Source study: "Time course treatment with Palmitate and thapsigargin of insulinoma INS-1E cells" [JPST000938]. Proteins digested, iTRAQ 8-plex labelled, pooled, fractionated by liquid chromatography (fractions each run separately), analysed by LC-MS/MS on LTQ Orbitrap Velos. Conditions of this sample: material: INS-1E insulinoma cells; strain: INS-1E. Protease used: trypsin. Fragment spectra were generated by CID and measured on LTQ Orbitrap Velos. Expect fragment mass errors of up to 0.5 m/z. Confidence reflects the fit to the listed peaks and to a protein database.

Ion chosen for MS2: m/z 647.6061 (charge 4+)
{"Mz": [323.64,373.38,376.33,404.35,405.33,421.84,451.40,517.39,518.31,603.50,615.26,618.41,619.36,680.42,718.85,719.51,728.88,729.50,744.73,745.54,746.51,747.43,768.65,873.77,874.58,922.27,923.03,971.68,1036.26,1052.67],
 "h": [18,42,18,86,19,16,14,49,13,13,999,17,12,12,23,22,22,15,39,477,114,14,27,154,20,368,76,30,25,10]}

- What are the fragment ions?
  y15+++ at 615.26, b4 at 745.54, y15++ at 922.27, y14++ at 873.77, b4 isotope at 746.51, b1 at 404.35, b2 at 517.39, b4++ at 373.38, y16++ at 971.68, y12++ at 768.65, y17++ at 1036.26, y11++ at 718.85, y18+++ at 728.88, b1 isotope at 405.33, b2 isotope at 518.31

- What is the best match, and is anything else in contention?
  [iTRAQ8plex]-VLEVPPIVYLRQEQEEEGR
Confidence: 99%
Lower-ranked matches: none found

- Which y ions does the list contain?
  y11, y12, y14, y15, y16, y17 and y18.

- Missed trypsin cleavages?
  Total missed: 1 (after R11).

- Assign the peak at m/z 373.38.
  The annotation at m/z 373.38 is b4++, which stands for the first 4 residues (VLEV), charge 2+.